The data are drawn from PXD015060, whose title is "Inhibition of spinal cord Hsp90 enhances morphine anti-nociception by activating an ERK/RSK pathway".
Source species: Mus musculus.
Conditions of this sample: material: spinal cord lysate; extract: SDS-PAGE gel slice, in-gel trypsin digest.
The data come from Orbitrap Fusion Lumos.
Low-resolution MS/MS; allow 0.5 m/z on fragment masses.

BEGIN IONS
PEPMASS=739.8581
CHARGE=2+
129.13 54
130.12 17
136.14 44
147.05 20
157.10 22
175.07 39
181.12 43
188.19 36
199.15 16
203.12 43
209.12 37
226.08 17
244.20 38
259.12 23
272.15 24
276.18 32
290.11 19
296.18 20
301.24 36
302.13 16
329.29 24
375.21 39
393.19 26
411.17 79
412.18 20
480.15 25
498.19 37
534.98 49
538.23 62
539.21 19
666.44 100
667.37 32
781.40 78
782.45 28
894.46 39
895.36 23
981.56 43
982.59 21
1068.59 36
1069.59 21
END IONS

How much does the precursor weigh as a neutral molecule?
1477.702 Da, from (m/z − 1.00728) × 2.

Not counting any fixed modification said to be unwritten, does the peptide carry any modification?
Yes. Modification list: ammonia loss on the N-terminus.

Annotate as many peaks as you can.
136.14 imm Y | 157.10 y1-H2O | 175.07 y1 | 181.12 a2 | 209.12 b2 | 259.12 y2-NH3 | 276.18 y2 | 296.18 b3 | 375.21 y3 | 393.19 b4-H2O | 411.17 b4 | 412.18 b4 isotope | 480.15 b5-H2O | 498.19 b5 | 534.98 y9++ | 538.23 y4 | 539.21 y4 isotope | 666.44 y5 | 667.37 y5 isotope | 781.40 y6 | 782.45 y6 isotope | 894.46 y7 | 895.36 y7 isotope | 981.56 y8 | 982.59 y8 isotope | 1068.59 y9 | 1069.59 y9 isotope

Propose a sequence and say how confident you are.
[-17.0265]-QPSDSSIDKYVTR
Assignment confidence: 99%

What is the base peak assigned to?
Ion: y5. m/z: 666.44. Corresponds to the last 5 residues (KYVTR), charge 1+.

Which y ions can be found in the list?
y1, y2, y3, y4, y5, y6, y7, y8 and y9.